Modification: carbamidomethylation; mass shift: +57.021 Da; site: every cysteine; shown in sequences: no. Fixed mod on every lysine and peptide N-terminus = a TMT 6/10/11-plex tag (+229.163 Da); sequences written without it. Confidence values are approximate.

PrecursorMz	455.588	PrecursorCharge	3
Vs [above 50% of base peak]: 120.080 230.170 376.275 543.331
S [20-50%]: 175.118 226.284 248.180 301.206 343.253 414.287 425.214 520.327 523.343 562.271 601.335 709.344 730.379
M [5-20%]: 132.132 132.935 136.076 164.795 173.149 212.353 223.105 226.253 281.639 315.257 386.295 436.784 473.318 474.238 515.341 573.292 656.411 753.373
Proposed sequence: AIELFHSYR
Confidence: very strong, 99%
Modified residues: only the fixed ones; Calculated monoisotopic mass: 1363.7451 Da; Bond coverage: 7 of 8; Protein: Tyrosine-protein phosphatase non-receptor type 9 (PTPN9, P43378); Location: 61-69; Species: Homo sapiens; Precursor neutral mass: 1363.742 Da; Order not shown by the fragments: S7-Y8
What each peak is: {"imm(F)": 120.080, "imm(Y)": 136.076, "y1": 175.118, "intact tag": 230.170, "y4 2+": 281.639, "b1": 301.206, "a2": 386.295, "b2": 414.287, "y3": 425.214, "a3": 515.341, "b3": 543.331, "y4": 562.271, "b4": 656.411, "y5": 709.344}

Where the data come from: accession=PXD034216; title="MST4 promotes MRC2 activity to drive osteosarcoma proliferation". The sample comes from Homo sapiens. The sample was digested using trypsin. Fragmentation: HCD; instrument: Orbitrap Fusion.